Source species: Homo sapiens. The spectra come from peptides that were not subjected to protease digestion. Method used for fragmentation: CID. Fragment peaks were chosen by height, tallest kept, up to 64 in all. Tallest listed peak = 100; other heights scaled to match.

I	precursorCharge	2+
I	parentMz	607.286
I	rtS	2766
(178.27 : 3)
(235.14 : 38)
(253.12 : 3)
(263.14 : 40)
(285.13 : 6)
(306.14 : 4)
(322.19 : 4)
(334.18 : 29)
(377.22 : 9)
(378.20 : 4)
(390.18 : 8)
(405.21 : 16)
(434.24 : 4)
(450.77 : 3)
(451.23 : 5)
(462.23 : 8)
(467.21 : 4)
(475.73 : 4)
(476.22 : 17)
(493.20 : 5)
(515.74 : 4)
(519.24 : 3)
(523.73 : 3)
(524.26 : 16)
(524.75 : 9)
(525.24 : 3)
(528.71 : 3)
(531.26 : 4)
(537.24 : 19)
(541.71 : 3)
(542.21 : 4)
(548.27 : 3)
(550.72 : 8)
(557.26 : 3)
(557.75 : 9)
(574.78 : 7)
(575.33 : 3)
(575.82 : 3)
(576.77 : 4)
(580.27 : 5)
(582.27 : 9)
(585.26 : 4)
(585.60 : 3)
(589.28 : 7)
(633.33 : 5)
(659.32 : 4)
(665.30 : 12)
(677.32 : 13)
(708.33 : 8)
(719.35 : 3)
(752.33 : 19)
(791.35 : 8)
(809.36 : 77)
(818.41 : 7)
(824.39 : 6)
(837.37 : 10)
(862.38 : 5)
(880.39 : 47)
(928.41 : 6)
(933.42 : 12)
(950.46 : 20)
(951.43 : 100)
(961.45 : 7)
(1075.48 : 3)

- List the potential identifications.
  VYAAGSQFHSF [99%]

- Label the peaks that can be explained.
  a2	235.14
y2	253.12
b2	263.14
internal-FH	285.13
internal-YAA	306.14
b3	334.18
a4	377.22
y3	390.18
b4	405.21
a5	434.24
b5	462.23
y9-H2O^2	467.21
y9^2	476.22
b10-H2O^2	515.74
y4-H2O	519.24
b6-H2O	531.26
y4	537.24
y10^2	557.75
b7-H2O	659.32
y5	665.30
b7	677.32
y6	752.33
y7-H2O	791.35
y7	809.36
b8	824.39
y8-H2O	862.38
y8	880.39
y9-H2O	933.42
y9	951.43
b9	961.45

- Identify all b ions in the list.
  b2, b3, b4, b5, b7, b8 and b9.

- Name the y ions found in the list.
  y2, y3, y4, y5, y6, y7, y8, y9 and y10.

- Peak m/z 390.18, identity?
  Assignment for m/z 390.18: y3, i.e. the last 3 residues (HSF), charge 1+.

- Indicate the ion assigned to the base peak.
  The peak at m/z 951.43 is y9: the last 9 residues (AAGSQFHSF), charge 1+.